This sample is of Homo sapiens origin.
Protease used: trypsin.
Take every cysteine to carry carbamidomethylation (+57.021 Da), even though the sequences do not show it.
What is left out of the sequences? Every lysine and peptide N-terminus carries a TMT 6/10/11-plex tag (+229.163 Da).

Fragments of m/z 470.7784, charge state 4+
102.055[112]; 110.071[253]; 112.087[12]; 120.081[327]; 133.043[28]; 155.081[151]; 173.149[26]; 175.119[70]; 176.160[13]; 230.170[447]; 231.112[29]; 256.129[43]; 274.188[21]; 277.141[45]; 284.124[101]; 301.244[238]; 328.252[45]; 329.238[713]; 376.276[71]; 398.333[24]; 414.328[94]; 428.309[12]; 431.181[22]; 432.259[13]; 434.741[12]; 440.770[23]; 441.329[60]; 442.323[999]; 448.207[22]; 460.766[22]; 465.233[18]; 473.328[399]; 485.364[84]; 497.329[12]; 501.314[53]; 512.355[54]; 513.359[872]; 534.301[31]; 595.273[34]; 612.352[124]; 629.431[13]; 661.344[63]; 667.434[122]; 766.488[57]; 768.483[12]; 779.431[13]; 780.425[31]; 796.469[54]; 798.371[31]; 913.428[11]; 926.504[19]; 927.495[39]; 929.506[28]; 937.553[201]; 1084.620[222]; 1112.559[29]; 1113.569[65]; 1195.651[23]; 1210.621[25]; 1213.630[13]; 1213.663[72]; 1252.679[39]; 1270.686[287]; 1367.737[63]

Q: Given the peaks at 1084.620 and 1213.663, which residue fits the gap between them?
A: The spacing comes out at 129.043. That corresponds to glutamate (E), residue mass 129.043.

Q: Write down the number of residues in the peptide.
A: The peptide has 13 residues.

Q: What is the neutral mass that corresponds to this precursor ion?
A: 1879.084 Da. Working: subtract the proton mass 1.00728 from the m/z, then multiply by 4.

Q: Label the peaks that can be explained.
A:
y1 +K 376.276
y2 +P 473.328
y3 +R 629.431
y4 +H 766.488
y5²⁺ +N 440.770
y6 +G 937.553
y7 +F 1084.620
y8 +E 1213.663
y9 +G 1270.686
y10 +P 1367.737
b1 +V 329.238
b2 +L 442.323
b3 +A 513.359
b5 +PG 667.434
b6 +E 796.469
y5-NH3²⁺ 432.259
y6-NH3²⁺ 460.766
y7-NH3²⁺ 534.301
y8-H2O 1195.651
y9-H2O 1252.679
a1 301.244
a2 414.328
a3 485.364
a6 768.483
PG internal 155.081
PGE internal 284.124
GNHR internal 465.233
Imm-E 102.055
Imm-H 110.071
Imm-R-NH3 112.087
Imm-F 120.081
intact tag 230.170

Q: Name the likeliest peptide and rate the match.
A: VLAPGEFGNHRPK (almost certain)